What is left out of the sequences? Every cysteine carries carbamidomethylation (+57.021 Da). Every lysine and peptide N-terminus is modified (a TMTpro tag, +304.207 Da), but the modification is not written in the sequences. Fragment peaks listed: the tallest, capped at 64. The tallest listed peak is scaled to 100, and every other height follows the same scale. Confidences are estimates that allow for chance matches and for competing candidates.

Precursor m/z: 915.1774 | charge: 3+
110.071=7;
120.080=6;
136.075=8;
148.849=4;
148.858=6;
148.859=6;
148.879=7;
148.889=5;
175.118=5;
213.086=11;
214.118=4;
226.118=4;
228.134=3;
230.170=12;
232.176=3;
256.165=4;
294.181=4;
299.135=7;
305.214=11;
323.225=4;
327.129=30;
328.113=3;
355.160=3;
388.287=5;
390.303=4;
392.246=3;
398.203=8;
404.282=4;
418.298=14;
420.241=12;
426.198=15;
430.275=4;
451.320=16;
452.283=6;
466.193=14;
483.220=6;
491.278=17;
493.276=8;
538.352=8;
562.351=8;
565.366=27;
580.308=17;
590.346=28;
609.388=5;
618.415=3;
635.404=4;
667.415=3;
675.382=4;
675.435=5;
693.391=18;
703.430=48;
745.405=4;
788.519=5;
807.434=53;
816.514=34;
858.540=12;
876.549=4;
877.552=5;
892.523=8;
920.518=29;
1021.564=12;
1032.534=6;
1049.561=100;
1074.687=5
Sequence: LFPITVVYQPQEADQTASK
How sure: 0.90
Mass error: +0.5 ppm
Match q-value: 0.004
Protein's organism: Mus musculus
Observed mass: 2742.510 Da
Identified fragments:
mz,ion
120.080,Imm-F
136.075,Imm-Y
305.214,intact tag
390.303,a1
418.298,b1
451.320,y1
538.352,y2
565.366,b2
609.388,y3
858.540,b5-18
876.549,b5
1074.687,b7

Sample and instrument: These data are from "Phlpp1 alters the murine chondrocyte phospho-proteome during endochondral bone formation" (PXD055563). The sample was sourced from Mus musculus. Experimental condition: material: chondrocytes; extract: total protein (unenriched); fraction: 07. Protease: trypsin. Spectrometer: Orbitrap Fusion Lumos.